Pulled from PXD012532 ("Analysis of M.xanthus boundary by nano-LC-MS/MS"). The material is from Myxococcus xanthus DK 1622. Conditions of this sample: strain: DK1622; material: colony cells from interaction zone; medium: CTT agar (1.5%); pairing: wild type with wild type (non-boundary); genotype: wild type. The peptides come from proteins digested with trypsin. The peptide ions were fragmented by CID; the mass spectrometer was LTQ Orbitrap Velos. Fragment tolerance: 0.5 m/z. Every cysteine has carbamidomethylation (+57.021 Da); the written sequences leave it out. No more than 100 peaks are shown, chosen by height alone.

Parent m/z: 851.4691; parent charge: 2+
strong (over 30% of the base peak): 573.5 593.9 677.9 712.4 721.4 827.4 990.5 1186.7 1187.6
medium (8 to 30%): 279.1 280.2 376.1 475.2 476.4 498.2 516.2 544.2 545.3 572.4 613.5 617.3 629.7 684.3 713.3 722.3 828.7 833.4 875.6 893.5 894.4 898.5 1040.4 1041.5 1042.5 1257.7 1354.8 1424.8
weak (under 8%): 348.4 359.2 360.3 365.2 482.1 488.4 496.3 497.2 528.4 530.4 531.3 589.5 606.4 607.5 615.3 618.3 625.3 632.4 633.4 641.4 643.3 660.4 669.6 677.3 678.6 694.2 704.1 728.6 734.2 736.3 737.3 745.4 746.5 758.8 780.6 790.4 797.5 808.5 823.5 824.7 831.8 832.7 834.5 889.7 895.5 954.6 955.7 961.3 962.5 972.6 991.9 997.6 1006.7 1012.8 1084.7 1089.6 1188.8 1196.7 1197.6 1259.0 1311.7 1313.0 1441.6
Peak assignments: 359.2 y3+ | 827.4 y7+ | 990.5 y8+ | 1089.6 y9+ | 545.3 y9++ | 1186.7 y10+ | 593.9 y10++ | 1257.7 y11+ | 629.7 y11++ | 1354.8 y12+ | 677.9 y12++ | 721.4 y13++ | 348.4 b3+ | 516.2 b5+ | 613.5 b6+ | 712.4 b7+ | 875.6 b8+ | 1424.8 y13-NH3+ | 498.2 b5-H2O+ | 954.6 b9-H2O+ | 1196.7 b11-H2O+ | 684.3 a7+ | 713.3 b7+ M+1 | 1187.6 y10+ M+1
Peptide: LFSPAPVYPELEIAR (0.99)
Modified residues: none; Theoretical neutral mass: 1700.9138 Da; Error: +5.8 ppm; Protein: Dipeptidyl-peptidase (MXAN_3774, Q1D5W7); Protein positions: 437-451; Species: Myxococcus xanthus; Measured neutral mass: 1700.924 Da; Peptide ends: one end was not made by the enzyme; Order taken from the database: L1-F2, P9-E12, I13-R15